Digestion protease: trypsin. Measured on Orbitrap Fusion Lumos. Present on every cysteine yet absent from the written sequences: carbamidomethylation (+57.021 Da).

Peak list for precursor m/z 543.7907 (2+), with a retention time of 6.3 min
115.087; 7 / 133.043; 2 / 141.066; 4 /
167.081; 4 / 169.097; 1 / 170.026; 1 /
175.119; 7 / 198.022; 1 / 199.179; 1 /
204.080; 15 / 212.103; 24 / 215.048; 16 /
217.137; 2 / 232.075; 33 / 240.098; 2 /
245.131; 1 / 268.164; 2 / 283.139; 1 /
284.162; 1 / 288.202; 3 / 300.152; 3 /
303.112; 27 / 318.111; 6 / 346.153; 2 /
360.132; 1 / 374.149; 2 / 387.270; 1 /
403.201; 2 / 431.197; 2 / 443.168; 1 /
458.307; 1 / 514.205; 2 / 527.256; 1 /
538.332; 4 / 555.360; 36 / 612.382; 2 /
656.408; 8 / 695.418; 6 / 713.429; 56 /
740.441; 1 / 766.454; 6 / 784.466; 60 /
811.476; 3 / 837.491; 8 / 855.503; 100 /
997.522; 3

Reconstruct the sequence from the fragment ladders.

Precursor: m/z 543.7907; charge: 2+; neutral mass: 1085.567 Da.

Here is the y series, read from the C-terminus and starting from water plus a proton (19.018):
y1 175.119: +156.101 = R
y2 288.202: +113.083 = L/I
y3 387.270: +99.068 = V
y4 458.307: +71.037 = A
y5 555.360: +97.053 = P
y6 656.408: +101.048 = T
y7 713.429: +57.021 = G
y8 784.466: +71.037 = A
y9 855.503: +71.037 = A
Subtract the last y ion from the whole peptide (MH+): 231.07 = perhaps A + C(+57.02) (order unknown)

For the b series, read from the N-terminus and start from a proton (1.007):
b2 232.075: +231.068 = perhaps A + C(+57.02) (order unknown)
b3 303.112: +71.037 = A
b4 374.149: +71.037 = A

These steps get as far as <gap 231.068>AAGTPAVLR, leaving the gaps open. L is written for L/I.

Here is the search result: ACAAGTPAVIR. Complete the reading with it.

Gap 231.068 -> AC[Carbamidomethyl] (231.068)
Peptide mass: 1085.565 Da (calculated).

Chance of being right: 0.99
Fragment ions: 133.043 -> imm C(cam), 169.097 -> PA internal, 175.119 -> y1, 204.080 -> a2, 232.075 -> b2, 268.164 -> PAV internal, 288.202 -> y2, 303.112 -> b3, 346.153 -> a4, 360.132 -> CAAG internal, 374.149 -> b4, 387.270 -> y3, 458.307 -> y4, 514.205 -> b6-18, 538.332 -> y5-17, 555.360 -> y5, 656.408 -> y6, 695.418 -> y7-18, 713.429 -> y7, 766.454 -> y8-18, 784.466 -> y8, 837.491 -> y9-18, 855.503 -> y9, 997.522 -> y10-18